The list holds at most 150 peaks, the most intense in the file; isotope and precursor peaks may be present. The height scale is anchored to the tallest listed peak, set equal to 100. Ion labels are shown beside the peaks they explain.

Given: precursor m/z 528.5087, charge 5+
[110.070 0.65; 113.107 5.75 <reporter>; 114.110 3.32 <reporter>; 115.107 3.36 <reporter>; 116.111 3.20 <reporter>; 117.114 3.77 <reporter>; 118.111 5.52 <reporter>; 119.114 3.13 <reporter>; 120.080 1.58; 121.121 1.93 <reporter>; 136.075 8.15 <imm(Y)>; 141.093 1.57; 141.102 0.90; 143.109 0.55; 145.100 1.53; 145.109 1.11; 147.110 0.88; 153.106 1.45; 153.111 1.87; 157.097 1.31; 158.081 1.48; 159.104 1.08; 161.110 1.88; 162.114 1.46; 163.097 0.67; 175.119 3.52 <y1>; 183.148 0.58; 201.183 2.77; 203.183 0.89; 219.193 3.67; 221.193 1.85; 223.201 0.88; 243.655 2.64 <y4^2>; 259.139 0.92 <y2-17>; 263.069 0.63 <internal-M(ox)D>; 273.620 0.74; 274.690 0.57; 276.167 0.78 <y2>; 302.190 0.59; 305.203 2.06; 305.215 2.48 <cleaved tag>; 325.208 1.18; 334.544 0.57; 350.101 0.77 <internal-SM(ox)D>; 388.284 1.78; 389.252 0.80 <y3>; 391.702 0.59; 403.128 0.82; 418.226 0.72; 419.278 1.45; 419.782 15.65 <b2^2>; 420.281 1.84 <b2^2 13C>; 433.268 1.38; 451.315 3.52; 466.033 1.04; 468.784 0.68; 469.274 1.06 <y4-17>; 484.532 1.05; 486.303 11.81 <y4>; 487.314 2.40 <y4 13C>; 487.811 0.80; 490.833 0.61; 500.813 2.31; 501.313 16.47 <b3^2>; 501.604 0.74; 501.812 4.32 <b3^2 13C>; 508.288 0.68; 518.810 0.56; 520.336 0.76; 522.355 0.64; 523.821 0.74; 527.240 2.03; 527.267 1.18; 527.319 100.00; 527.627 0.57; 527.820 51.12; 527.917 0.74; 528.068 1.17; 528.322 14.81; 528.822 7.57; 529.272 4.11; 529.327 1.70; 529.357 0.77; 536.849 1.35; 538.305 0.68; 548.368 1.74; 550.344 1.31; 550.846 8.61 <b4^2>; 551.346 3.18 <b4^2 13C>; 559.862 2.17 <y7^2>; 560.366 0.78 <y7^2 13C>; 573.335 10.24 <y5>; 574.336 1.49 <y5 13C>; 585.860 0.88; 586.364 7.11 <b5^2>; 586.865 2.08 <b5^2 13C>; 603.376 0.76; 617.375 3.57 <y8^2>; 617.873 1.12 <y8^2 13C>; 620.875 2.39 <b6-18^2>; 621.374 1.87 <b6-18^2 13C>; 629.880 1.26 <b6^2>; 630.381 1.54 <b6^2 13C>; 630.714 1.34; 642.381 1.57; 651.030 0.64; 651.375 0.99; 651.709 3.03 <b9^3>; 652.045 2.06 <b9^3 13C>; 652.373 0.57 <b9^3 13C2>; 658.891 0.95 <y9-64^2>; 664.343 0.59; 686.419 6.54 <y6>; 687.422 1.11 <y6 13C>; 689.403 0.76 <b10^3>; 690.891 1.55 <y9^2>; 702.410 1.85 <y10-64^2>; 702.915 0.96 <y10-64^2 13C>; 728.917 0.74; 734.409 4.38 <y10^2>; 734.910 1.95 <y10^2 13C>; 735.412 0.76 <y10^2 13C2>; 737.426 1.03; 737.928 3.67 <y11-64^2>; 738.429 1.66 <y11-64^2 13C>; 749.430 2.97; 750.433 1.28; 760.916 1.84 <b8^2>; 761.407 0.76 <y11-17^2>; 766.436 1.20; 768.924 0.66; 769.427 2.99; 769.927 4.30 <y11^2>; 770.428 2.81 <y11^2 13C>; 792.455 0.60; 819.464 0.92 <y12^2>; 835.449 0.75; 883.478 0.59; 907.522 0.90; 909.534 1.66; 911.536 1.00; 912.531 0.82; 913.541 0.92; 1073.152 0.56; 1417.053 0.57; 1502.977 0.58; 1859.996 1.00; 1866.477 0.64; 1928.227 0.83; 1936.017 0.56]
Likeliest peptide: (itraq8)-TK(itraq8)YVASM(ox)DK(itraq8)LSPITR (0.99)
PTMs: an iTRAQ 8-plex tag on the N-terminus, an iTRAQ 8-plex tag on K2, oxidation on M7 and an iTRAQ 8-plex tag on K9
Elemental formula: C96[13C]21H200N29[15N]3O33S
Monoisotopic mass: 2637.5292 Da
Precursor error: -8.4 ppm
Intensity explained: 41%
Bonds covered: 13 of 14
Measured neutral mass: 2637.507 Da

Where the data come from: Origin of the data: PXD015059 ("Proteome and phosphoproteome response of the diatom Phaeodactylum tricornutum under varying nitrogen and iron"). organism=Phaeodactylum tricornutum. The spectra were recorded on LTQ Orbitrap Velos.